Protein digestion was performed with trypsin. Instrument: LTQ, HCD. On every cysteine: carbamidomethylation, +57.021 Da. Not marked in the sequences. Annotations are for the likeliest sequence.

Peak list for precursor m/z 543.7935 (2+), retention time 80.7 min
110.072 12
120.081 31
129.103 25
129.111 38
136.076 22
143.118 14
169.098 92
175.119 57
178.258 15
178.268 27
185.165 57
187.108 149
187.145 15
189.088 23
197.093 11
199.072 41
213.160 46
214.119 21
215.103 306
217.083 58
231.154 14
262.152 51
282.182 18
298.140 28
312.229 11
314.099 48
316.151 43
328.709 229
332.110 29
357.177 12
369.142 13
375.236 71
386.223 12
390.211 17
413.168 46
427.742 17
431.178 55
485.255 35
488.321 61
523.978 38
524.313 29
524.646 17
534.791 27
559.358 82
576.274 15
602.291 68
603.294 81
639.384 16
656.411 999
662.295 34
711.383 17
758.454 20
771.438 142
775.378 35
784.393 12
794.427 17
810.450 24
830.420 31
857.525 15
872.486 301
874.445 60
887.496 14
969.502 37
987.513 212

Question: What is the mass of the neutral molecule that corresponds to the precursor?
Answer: 1085.572 Da [(m/z − 1.00728) × 2].

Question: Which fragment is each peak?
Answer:
- 175.119: y1
- 262.152: y2
- 375.236: y3
- 488.321: y4
- 559.358: y5
- 656.411: y6
- 328.709: y6 2+
- 771.438: y7
- 386.223: y7 2+
- 872.486: y8
- 987.513: y9
- 215.103: b2
- 316.151: b3
- 431.178: b4
- 639.384: y6-NH3
- 427.742: y8-H2O 2+
- 969.502: y9-H2O
- 485.255: y9-H2O 2+
- 197.093: b2-H2O
- 298.140: b3-H2O
- 413.168: b4-H2O
- 187.108: a2
- 534.791: precursor-H2O 2+
- 169.098: int(PA)
- 189.088: int(DT-CO)
- 199.072: int(DT-H2O)
- 217.083: int(DT)
- 282.182: int(PAL)
- 314.099: int(DTD-H2O)
- 332.110: int(DTD)

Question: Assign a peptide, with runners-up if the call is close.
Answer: VDTDPALLSR [near certain]

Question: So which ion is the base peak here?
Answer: That's y6 at m/z 656.411, in other words the last 6 residues (PALLSR), charge 1+.